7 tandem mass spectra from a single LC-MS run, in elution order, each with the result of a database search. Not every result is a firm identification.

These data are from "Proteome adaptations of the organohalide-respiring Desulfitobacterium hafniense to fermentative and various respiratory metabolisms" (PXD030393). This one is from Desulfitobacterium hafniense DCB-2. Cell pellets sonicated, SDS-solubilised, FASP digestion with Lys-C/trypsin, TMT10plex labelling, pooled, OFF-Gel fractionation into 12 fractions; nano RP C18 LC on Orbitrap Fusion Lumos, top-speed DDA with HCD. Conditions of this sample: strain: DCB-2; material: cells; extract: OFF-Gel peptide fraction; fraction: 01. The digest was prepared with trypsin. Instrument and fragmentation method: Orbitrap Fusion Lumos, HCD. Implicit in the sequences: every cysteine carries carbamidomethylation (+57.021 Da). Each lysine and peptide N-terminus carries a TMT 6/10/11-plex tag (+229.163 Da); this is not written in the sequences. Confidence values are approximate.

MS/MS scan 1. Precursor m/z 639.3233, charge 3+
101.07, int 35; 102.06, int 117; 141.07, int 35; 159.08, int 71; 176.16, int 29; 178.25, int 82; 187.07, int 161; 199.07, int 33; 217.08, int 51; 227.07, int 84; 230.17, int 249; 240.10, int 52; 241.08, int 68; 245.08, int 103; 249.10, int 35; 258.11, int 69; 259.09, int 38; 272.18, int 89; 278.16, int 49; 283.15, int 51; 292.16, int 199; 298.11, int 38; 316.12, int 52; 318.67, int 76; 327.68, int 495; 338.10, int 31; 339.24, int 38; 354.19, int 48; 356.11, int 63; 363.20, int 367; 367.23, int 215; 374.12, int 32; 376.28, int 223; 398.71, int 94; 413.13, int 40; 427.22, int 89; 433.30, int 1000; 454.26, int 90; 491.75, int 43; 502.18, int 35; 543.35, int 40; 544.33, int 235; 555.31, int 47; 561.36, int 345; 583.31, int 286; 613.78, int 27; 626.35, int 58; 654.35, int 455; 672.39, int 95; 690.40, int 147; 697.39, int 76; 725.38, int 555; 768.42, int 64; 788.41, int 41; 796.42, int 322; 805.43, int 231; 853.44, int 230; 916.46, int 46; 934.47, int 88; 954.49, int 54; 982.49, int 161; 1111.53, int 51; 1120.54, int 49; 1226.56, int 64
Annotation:
101.07 imm. Q
102.06 imm. E
159.08 int. GE-CO
187.07 int. GE
199.07 int. SE-H2O
217.08 int. SE
227.07 int. ED-H2O
230.17 tag ion
240.10 int. EQ-H2O
241.08 int. EE-H2O
245.08 int. ED
258.11 int. EQ
259.09 int. EE
283.15 b3-H2O²⁺
292.16 b3²⁺
298.11 int. GEE-H2O
316.12 int. GEE
318.67 b4-H2O²⁺
327.68 b4²⁺
339.24 a1
354.19 b5-H2O²⁺
356.11 int. EED-H2O
363.20 b5²⁺
367.23 b1
374.12 int. EED
376.28 y1
398.71 b6²⁺
427.22 b7²⁺
433.30 y2
454.26 b2
491.75 b8²⁺
502.18 int. EDEQ
543.35 y3-H2O
544.33 y3-NH3
555.31 a3
561.36 y3
583.31 b3
613.78 b10²⁺
626.35 a4
654.35 b4
672.39 y4-H2O
690.40 y4
697.39 a5
725.38 b5
768.42 a6
788.41 y5-NH3
796.42 b6
805.43 y5
853.44 b7
916.46 y6-H2O
934.47 y6
954.49 a8
982.49 b8
1111.53 b9
1120.54 y8
1226.56 b10
Putative peptide: HSEAAAGEEDEQGK
Est. probability: 99%
Not ruled out: none in contention
Molecular formula: C73[13C]8H128N20[15N]2O31
Bond coverage: 13 of 13
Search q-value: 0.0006
From protein: Superfamily I DNA/RNA helicase (Dhaf_0634, B8FV53)
Organism: Desulfitobacterium hafniense

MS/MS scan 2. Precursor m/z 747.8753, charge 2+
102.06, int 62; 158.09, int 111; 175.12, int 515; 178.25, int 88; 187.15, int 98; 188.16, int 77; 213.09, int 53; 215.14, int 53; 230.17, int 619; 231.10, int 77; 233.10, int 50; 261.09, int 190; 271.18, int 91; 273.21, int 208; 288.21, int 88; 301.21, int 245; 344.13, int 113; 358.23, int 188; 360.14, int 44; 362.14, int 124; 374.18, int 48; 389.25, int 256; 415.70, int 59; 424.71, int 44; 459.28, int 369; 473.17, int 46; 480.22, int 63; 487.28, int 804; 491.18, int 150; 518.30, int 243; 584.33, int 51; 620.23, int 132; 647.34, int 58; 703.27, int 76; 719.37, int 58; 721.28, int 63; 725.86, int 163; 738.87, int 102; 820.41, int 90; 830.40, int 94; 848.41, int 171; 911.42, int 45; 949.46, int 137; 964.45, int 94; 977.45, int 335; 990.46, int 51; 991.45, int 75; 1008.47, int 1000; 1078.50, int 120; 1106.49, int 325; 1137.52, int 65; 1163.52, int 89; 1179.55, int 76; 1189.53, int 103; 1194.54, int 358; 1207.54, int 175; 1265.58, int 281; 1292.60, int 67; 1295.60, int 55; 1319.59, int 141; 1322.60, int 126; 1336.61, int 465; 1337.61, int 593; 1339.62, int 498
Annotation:
102.06 imm. E
158.09 y1-NH3
175.12 y1
187.15 int. TI-CO
213.09 int. TE-H2O
215.14 int. TI
230.17 tag ion
231.10 int. TE
233.10 int. PM(+31.99)-CO
261.09 int. PM(+31.99)
271.18 y2-NH3
273.21 a1
288.21 y2
301.21 b1
344.13 int. PM(+31.99)T-H2O
358.23 b2
360.14 int. TEE
362.14 int. PM(+31.99)T
389.25 y3
459.28 a3
487.28 b3
491.18 int. EPM(+31.99)T
518.30 y4
584.33 b4
620.23 int. PM(+31.99)TEE
647.34 y5
721.28 int. PM(+31.99)TEET
738.87 precursor-H2O²⁺
820.41 a6
830.40 b6-H2O
848.41 b6
911.42 y7
949.46 a7
977.45 b7
990.46 y8-H2O
991.45 y8-NH3
1008.47 y8
1078.50 a8
1106.49 b8
1137.52 y9
1179.55 a9
1189.53 b9-H2O
1194.54 y10
1207.54 b9
Putative peptide: AGEPM(+31.99)TEETIR
Est. probability: 85%
Not ruled out: none in contention
Molecular formula: C58[13C]4H104N15[15N]O24S
Bond coverage: 9 of 10
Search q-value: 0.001
From protein: PRC-barrel domain-containing protein (Dhaf_3061, B8G023)
Organism: Desulfitobacterium hafniense

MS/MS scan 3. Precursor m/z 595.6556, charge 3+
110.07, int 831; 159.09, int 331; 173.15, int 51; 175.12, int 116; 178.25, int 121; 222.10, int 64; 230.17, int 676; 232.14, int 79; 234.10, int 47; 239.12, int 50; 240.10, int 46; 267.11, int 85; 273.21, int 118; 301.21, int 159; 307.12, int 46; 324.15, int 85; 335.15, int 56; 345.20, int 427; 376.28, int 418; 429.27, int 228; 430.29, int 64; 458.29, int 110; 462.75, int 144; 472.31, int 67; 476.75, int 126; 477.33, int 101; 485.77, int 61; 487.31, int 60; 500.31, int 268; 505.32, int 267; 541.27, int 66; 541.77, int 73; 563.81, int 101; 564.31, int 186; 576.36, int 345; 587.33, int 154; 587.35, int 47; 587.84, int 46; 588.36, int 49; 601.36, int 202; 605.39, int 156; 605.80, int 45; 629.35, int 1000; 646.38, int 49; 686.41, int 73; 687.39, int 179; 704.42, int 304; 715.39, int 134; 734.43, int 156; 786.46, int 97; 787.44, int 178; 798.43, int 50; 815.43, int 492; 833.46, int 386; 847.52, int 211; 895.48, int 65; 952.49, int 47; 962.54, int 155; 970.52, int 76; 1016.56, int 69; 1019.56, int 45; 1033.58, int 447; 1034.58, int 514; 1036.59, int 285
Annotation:
110.07 imm. H
159.09 imm. W
230.17 tag ion
239.12 int. HE-CO
267.11 int. HE
273.21 a1
301.21 b1
324.15 int. WH
376.28 y1
429.27 b2
472.31 a3
476.75 b6²⁺
485.77 y6²⁺
487.31 y2-H2O
500.31 b3
505.32 y2
541.27 b7²⁺
541.77 b7²⁺ M+1
576.36 y3
601.36 a4
629.35 b4
686.41 y4-H2O
687.39 y4-NH3
704.42 y4
787.44 a5
815.43 b5
833.46 y5
952.49 b6
970.52 y6
Putative peptide: AQAEWHEQAQ(+0.98)K
Est. probability: 99%
Not ruled out: none in contention
Molecular formula: C73[13C]8H123N19[15N]2O24
Bond coverage: 10 of 10
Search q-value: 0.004
From protein: Major membrane immunogen, membrane-anchored lipoprotein (Dhaf_1503, B8FP30)
Organism: Desulfitobacterium hafniense

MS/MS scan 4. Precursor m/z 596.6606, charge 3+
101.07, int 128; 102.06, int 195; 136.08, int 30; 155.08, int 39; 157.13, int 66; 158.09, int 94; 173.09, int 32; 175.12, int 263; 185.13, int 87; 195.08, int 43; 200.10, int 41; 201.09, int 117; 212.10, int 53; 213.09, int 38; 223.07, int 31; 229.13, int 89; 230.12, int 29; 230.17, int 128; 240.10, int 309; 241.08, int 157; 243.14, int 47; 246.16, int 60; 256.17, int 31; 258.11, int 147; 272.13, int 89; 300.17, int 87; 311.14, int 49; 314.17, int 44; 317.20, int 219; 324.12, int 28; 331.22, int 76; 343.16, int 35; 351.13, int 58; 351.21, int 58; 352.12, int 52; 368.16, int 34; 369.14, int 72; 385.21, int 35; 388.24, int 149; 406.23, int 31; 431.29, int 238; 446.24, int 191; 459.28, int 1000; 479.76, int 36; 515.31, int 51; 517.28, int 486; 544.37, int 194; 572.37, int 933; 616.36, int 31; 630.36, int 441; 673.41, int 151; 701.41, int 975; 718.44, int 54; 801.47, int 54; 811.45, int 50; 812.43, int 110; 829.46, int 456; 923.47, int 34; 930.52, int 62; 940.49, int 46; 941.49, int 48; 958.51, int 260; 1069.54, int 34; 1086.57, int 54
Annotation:
101.07 imm. Q
102.06 imm. E
157.13 int. AL-CO
158.09 y1-NH3
173.09 int. AE-CO
175.12 y1
185.13 int. AL
200.10 int. QA
201.09 int. AE
229.13 y2-NH3
230.12 int. EQ-CO
230.17 tag ion
240.10 int. EQ-H2O
243.14 int. LE
246.16 y2
256.17 int. ALA
258.11 int. EQ
272.13 int. AEA
300.17 y3-NH3
314.17 int. ALE
317.20 y3
331.22 b1
343.16 int. AEAA
385.21 int. ALAE
388.24 b2
406.23 y8-H2O²⁺
431.29 a3
446.24 y4
459.28 b3
479.76 y9²⁺
517.28 y5
544.37 a4
572.37 b4
630.36 y6
673.41 a5
701.41 b5
801.47 a6
811.45 b6-H2O
812.43 b6-NH3
829.46 b6
930.52 a7
940.49 b7-H2O
941.49 b7-NH3
958.51 b7
1069.54 b8-NH3
1086.57 b8
Putative peptide: TGALEQEQALAEAAR with an M+1 precursor
Est. probability: 99%
Not ruled out: none in contention
Molecular formula: C72[13C]4H128N21[15N]O27
Bond coverage: 14 of 14
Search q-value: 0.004
From protein: Flagellar M-ring protein (Dhaf_4150, B8FTR6)
Organism: Desulfitobacterium hafniense

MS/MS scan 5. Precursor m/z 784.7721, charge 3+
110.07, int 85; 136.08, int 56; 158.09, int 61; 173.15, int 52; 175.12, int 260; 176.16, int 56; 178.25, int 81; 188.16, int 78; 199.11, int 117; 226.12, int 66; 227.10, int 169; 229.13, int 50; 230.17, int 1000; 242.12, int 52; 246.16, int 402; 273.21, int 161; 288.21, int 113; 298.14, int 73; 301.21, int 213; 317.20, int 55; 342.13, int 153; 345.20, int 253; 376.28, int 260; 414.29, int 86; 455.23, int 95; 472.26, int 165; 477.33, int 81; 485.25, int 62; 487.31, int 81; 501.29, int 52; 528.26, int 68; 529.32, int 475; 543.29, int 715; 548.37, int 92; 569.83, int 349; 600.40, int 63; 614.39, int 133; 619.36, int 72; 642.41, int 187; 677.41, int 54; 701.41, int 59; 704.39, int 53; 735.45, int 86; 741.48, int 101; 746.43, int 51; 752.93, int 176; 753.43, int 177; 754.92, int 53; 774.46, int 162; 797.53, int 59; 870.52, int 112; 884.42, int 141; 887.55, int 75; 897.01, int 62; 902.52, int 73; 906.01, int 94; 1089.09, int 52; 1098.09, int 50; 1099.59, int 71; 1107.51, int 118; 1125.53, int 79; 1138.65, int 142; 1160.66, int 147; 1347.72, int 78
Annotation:
158.09 y1-NH3
175.12 y1
199.11 int. PE-CO
226.12 int. QP
227.10 int. PE
229.13 y2-NH3
230.17 tag ion
242.12 int. P(+15.99)Q
246.16 y2
273.21 a1
298.14 int. APE
301.21 b1
342.13 int. PED
414.29 b2
455.23 y4-NH3
472.26 y4
487.31 int. EK
529.32 b3
543.29 y5
614.39 b7²⁺
642.41 b4
741.48 b5
870.52 b6
884.42 y8
1107.51 y10-H2O
1125.53 y10
Putative peptide: ALDLVEKP(+15.99)QPEDAPEAR
Est. probability: 70%
Not ruled out: none in contention

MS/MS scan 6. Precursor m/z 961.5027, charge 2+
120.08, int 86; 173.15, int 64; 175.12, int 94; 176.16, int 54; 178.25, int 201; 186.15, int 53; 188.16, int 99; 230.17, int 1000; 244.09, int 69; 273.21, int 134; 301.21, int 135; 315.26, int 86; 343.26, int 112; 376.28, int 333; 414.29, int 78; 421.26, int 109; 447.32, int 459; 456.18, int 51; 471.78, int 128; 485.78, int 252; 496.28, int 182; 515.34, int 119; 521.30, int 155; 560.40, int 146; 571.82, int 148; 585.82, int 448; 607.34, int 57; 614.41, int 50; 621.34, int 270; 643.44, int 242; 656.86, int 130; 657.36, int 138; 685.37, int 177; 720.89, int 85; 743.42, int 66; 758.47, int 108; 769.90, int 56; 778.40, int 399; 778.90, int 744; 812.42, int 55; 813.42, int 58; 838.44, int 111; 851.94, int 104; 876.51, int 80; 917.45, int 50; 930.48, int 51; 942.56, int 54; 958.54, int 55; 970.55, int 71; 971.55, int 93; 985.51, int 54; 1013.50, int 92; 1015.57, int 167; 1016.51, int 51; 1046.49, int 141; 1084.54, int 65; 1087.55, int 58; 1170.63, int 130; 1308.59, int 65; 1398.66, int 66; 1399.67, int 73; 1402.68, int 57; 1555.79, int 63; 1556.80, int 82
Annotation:
120.08 imm. F
175.12 y1
230.17 tag ion
315.26 a1
343.26 b1
414.29 b2
515.34 b3
614.41 b4
876.51 b6
917.45 y8
1046.49 y9
1308.59 y11
Putative peptide: IATVFDENGNLTNER
Est. probability: 90%
Not ruled out: none in contention
Molecular formula: C79[13C]4H133N22[15N]O29
Bond coverage: 7 of 14
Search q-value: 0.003
From protein: NADPH-dependent FMN reductase (Dhaf_2303, B8FTA0)
Organism: Desulfitobacterium hafniense

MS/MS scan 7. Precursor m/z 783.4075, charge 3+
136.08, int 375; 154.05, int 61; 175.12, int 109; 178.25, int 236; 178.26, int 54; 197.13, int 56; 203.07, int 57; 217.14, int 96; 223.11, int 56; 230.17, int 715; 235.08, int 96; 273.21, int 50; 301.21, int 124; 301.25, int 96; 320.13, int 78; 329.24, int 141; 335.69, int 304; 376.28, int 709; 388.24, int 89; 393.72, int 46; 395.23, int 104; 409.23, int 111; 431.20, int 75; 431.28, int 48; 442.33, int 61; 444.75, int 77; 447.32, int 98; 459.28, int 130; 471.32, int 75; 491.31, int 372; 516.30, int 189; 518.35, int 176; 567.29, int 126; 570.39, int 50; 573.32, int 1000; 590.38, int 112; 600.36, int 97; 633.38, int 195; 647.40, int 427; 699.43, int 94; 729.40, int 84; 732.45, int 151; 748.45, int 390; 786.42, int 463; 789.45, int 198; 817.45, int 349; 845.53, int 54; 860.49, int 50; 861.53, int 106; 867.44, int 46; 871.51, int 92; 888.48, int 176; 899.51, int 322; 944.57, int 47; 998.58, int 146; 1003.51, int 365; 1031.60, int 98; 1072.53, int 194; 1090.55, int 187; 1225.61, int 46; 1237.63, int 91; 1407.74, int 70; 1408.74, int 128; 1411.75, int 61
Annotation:
136.08 imm. Y
203.07 int. DS
230.17 tag ion
235.08 int. SM(+15.99)
273.21 a1
301.21 b1
376.28 y1
388.24 b2
431.20 int. PFAD
431.28 a3
459.28 b3
491.31 y2
516.30 b4
573.32 b5
590.38 y3
647.40 y4
748.45 y5
789.45 a7
817.45 b7
860.49 a8
861.53 y6
888.48 b8
944.57 y7-CH4SO
1003.51 b9
1031.60 y8-CH4SO
1072.53 b10-H2O
1090.55 b10
Putative peptide: ASAGGPFADSYSM(+15.99)LTGVDK
Est. probability: 99%
Not ruled out: none in contention
Molecular formula: C97[13C]8H164N22[15N]2O34S
Bond coverage: 15 of 18
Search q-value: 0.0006
From protein: NADH-quinone oxidoreductase subunit B (nuoB, B8FRK6)
Organism: Desulfitobacterium hafniense